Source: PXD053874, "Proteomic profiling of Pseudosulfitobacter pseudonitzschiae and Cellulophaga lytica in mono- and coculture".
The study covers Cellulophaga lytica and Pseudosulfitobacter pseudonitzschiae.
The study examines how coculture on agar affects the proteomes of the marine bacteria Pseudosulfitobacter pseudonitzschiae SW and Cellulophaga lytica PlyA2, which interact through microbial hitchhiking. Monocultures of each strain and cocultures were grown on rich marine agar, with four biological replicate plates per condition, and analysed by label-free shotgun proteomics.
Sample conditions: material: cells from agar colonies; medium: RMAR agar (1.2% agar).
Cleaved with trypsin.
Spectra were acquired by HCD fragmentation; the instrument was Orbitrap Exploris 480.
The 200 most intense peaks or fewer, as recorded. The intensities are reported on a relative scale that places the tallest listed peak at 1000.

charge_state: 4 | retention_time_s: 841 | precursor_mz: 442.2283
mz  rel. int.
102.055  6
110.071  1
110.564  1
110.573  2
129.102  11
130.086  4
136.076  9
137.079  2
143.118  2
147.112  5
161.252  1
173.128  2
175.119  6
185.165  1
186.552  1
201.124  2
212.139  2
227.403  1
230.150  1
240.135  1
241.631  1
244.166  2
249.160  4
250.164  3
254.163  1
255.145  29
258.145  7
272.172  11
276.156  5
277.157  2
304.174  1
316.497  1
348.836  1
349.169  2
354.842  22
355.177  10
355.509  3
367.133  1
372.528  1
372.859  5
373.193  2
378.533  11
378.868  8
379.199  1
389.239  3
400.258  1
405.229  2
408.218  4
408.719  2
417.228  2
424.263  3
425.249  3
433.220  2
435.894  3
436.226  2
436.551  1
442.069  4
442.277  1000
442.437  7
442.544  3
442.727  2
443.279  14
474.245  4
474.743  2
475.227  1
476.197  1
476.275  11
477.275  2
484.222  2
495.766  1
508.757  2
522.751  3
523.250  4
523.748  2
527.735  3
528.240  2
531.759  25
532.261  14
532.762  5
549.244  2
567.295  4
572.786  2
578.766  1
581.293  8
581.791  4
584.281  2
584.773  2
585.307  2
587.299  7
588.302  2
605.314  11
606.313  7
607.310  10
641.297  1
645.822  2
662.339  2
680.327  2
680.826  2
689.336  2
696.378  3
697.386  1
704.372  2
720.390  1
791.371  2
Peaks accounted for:
147.112 y1
276.156 y2
389.239 y3
476.275 y4
605.314 y5
704.372 y6
304.174 b2
405.229 b3
696.378 b5
417.228 b6^2
474.245 b7^2
316.497 b7^3
531.759 b8^2
354.842 b8^3
581.293 b9^2
645.822 b10^2
689.336 b11^2
129.102 y1-18
130.086 y1-17
258.145 y2-18
587.299 y5-18
408.218 b6-18^2
522.751 b8-18^2
523.250 b8-17^2
572.786 b9-17^2
680.327 b11-18^2
173.128 internal SL-28
201.124 internal SL
367.133 internal HND
102.055 imm. E
110.071 imm. H
136.076 imm. Y
137.079 imm. Y+i
277.157 y2+i
355.177 b8^3+i
355.509 b8^3+2i
408.719 b6-18^2+i
474.743 b7^2+i
477.275 y4+i
523.748 b8-17^2+i
532.261 b8^2+i
532.762 b8^2+2i
581.791 b9^2+i
588.302 y5-18+i
606.313 y5+i
680.826 b11-18^2+i
697.386 b5+i
Peptide call: RFTYKHNDVESLEK
Reliability: 0.99
Precursor mass error: +2.6 ppm
Explained intensity: 16%
Cleavages seen: 11 of 13
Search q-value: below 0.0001
Protein: 8-amino-7-oxononanoate synthase (Celly_2722, F0RAH6)
Stretches of unproven order: R1-F2, Y4-K5